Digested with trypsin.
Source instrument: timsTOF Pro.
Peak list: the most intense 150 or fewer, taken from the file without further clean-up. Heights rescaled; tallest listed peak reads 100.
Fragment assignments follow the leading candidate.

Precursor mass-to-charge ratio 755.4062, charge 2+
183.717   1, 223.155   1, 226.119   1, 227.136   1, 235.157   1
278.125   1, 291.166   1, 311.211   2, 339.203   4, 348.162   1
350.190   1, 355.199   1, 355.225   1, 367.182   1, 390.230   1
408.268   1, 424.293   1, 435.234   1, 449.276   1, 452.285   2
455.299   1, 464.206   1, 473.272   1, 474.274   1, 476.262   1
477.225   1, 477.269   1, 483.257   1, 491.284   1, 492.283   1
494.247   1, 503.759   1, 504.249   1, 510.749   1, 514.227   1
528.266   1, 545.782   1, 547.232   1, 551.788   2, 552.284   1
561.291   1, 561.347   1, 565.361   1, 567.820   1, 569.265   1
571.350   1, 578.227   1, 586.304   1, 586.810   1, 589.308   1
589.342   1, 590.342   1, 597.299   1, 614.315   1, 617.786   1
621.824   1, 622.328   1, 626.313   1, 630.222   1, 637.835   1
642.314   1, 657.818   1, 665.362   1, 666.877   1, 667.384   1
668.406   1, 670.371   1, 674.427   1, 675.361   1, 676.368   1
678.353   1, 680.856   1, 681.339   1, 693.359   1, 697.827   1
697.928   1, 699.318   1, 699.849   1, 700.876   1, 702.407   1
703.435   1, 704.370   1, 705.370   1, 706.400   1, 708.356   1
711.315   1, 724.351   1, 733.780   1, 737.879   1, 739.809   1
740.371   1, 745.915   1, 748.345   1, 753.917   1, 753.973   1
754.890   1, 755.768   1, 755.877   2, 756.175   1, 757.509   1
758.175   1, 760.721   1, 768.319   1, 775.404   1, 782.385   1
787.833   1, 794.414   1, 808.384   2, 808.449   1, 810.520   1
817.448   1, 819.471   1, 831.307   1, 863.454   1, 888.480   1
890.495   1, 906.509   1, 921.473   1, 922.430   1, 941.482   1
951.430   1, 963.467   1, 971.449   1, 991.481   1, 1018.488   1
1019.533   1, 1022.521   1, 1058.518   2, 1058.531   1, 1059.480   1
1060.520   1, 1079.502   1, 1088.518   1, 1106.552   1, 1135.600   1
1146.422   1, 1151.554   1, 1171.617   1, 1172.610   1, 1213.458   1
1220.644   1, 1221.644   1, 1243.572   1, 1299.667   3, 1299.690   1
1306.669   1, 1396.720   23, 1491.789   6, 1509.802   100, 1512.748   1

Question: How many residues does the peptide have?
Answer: Number of residues: 15.

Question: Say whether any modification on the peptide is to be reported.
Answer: None.

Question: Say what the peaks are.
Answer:
- y3 +SGK, 291.166
- y4 +V, 390.230
- y5 +T, 491.284
- y7 +AM, 693.359
- y8 +D, 808.384
- y9 +L, 921.473
- y10 +H, 1058.518
- y11 +L, 1171.617
- y11^2, 586.304
- y12^2 +A, 621.824
- y13 +G, 1299.667
- y14 +P, 1396.720
- b4, 339.203
- b5 +L, 452.285
- b6 +H, 589.342
- b8 +LD, 817.448
- b10 +AM, 1019.533
- b13 +TVS, 1306.669
- y5-H2O, 473.272
- b11-H2O^2, 551.788
- a5, 424.293
- a6, 561.347
- prec, 1509.802
- internal-PGA, 226.119
- internal-PGALH, 476.262
- y11^2 isotope, 586.810
- y12^2 isotope, 622.328
- y11 isotope, 1172.610

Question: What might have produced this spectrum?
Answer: IPGALHLDAMTVSGK
Confidence: confident, 99%

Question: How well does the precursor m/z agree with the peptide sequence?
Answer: The mass error is -2.8 ppm, as the calculated m/z is 755.4083.

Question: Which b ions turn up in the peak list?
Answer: b4, b5, b6, b8, b10 and b13.

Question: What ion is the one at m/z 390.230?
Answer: The peak at m/z 390.230 comes from y4, that is, the last 4 residues (VSGK), charge 1+.

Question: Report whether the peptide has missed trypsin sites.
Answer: Missed sites: 0.